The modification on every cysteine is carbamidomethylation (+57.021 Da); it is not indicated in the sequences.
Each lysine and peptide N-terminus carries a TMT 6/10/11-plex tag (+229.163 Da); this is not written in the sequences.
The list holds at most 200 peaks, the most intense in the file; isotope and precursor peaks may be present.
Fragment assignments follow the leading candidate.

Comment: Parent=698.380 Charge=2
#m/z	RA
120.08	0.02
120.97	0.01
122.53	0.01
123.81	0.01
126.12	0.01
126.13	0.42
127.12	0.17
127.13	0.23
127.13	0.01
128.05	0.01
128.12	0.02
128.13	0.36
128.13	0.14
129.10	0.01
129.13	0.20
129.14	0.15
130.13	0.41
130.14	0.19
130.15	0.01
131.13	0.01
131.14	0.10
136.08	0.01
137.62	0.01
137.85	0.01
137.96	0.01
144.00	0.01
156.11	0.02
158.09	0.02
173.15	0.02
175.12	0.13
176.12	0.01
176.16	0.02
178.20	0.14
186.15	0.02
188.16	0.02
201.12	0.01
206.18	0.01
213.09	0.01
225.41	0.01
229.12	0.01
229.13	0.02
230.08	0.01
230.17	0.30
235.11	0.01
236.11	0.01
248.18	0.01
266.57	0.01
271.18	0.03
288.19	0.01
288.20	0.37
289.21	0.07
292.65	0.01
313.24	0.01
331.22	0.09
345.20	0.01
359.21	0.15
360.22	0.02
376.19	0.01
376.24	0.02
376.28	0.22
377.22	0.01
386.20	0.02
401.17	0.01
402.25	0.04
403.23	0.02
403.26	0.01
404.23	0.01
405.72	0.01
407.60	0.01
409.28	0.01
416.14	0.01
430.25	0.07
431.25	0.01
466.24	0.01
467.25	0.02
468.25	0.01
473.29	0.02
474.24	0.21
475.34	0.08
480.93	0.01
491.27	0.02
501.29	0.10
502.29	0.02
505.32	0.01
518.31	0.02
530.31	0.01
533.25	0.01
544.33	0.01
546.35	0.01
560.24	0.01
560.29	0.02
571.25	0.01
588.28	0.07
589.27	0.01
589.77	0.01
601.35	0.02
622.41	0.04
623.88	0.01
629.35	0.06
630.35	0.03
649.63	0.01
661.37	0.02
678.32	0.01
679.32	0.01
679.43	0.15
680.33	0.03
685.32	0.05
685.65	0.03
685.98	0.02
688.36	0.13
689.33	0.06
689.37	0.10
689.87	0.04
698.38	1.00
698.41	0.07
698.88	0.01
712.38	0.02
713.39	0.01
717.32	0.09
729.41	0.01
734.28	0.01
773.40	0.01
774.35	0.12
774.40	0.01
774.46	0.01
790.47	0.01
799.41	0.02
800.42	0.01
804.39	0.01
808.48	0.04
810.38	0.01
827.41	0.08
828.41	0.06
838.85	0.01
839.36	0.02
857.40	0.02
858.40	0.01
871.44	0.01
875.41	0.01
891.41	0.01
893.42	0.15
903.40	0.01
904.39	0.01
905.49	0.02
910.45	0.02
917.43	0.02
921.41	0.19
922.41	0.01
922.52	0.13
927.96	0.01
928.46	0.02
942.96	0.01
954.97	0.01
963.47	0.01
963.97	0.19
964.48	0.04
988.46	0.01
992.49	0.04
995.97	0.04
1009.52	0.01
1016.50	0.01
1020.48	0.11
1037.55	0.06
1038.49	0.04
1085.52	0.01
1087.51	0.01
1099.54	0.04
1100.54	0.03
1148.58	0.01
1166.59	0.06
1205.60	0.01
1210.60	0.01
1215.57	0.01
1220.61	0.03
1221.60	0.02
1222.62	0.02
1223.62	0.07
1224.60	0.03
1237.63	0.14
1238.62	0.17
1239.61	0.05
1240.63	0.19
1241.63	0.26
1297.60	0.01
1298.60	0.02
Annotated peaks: imm. F 120.08, reporter 126.12, reporter 126.13, reporter 127.12, reporter 127.13, reporter 127.13, reporter 128.12, reporter 128.13, reporter 128.13, reporter 129.13, reporter 129.14, reporter 130.13, reporter 130.14, reporter 130.15, reporter 131.13, reporter 131.14, intact tag 230.17, a1 331.22, b1 359.21, b1 M+1 360.22, y1 376.28, internal DNEG 416.14, b2 474.24, y2 475.34, a3 560.29, b3-NH3 571.25, b3 588.28, y3 622.41, y4 679.43, a4 689.33, precursor^2+ 698.38, precursor^2+ M+1 698.88, b4 717.32, b5 774.35, y5-H2O 790.47, y5 808.48, a6 893.42, b6-H2O 903.40, b6-NH3 904.39, y6-NH3 905.49, b6 921.41, y6 922.52, a7 992.49, b7 1020.48, y7 1037.55
Peptide candidates: {"EDNEGFVK": "99%"}
Calculated mass: 1394.7447 Da
Matched intensity: 58%
Backbone bonds with an ion: 7 of 7
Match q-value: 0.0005
From protein: C-Jun-amino-terminal kinase-interacting protein 4 (Spag9, Q58A65)
Location: 296-303
Organism: Mus musculus
Measured neutral mass: 1394.745 Da

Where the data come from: Organism: Mus musculus. The peptides come from proteins digested with trypsin. Instrument: Orbitrap Fusion Lumos; fragmentation: HCD.